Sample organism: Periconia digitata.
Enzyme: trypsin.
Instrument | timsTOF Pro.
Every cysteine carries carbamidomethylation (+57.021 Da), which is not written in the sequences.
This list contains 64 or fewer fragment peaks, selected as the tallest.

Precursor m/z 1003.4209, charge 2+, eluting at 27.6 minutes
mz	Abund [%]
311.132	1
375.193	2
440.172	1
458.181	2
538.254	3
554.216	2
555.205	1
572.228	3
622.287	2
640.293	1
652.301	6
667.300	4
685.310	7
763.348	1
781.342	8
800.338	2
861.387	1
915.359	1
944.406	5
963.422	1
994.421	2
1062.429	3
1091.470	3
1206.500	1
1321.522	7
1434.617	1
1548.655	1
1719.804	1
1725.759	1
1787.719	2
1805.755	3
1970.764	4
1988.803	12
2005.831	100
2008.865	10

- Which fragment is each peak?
  375.19	y3
538.25	y4
652.30	y5
781.34	y6
944.41	y7
1091.47	y8
1206.50	y9
1321.52	y10
1434.62	y11
1548.66	y12
1805.76	y14
458.18	b4
572.23	b5
685.31	b6
800.34	b7
915.36	b8
1062.43	b9
1787.72	y14-H2O
311.13	b3-H2O
440.17	b4-H2O
554.22	b5-H2O
555.21	b5-NH3
667.30	b6-H2O
994.42	parent-H2O++
2005.83	parent

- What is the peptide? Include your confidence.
    EAQENIDDFYENYNNK | 99%

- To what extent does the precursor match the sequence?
  Computed m/z 1003.4241, giving -3.2 ppm error.

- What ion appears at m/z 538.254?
  m/z 538.254 is assigned as y4, that is, the last 4 residues (YNNK), charge 1+.